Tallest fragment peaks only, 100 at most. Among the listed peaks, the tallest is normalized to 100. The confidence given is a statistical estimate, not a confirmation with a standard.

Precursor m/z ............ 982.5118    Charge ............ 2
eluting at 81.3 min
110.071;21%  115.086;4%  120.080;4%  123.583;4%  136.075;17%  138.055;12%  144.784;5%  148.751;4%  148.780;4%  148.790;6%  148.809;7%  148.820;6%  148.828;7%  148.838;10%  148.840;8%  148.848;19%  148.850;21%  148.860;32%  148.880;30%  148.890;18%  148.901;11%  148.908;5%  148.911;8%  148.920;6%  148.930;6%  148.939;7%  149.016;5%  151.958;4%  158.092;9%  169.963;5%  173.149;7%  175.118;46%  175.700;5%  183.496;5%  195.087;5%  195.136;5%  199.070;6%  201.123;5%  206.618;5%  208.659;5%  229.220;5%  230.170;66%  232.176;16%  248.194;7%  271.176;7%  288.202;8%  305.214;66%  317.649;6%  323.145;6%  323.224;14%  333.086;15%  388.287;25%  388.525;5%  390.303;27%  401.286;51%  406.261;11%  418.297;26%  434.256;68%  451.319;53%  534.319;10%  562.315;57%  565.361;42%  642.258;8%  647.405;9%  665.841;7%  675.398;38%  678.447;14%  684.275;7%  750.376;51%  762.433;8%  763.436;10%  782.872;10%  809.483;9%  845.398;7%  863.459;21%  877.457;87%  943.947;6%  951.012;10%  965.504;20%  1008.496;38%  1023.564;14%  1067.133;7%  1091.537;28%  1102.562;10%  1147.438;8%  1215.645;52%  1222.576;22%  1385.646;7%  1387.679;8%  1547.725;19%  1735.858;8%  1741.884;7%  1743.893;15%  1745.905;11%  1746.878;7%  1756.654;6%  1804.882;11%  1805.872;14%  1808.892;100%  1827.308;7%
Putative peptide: [TMTpro]-EQLSDMM[Oxidation]MINK[TMTpro] (prob. 90%); alternatively [TMTpro]-EQLSDMMM[Oxidation]INK[TMTpro] (prob. 5%)
The doubt is over which residue is modified.
Modified residues: a TMTpro tag on the N-terminus, oxidation on M7 and a TMTpro tag on K11; Elemental formula: C70[13C]14H144N16[15N]4O26S3; Calculated monoisotopic mass: 1963.0074 Da; Share of listed intensity explained: 34%; Protein match: Ras GTPase-activating-like protein IQGAP1 (Iqgap1, Q9JKF1); Position in protein: 943-953; Protein's organism: Mus musculus; Neutral mass: 1963.009 Da; Stretches of unproven order: none
Ions assigned, taking the likeliest candidate:
- 305.214: cleaved tag
- 406.261: a1
- 434.256: b1
- 451.319: y1
- 534.319: a2
- 562.315: b2
- 565.361: y2
- 647.405: a3
- 675.398: b3
- 678.447: y3
- 762.433: b4
- 809.483: y4
- 877.457: b5
- 1008.496: b6
- 1023.564: y6-CH4SO
- 1091.537: b7-CH4SO
- 1222.576: b8-CH4SO

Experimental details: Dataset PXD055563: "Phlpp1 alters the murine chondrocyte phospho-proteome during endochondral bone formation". Sample organism: Mus musculus. Sample conditions: material: chondrocytes; extract: total protein (unenriched); fraction: 03. Proteolytic enzyme: trypsin. These spectra were measured on Orbitrap Fusion Lumos.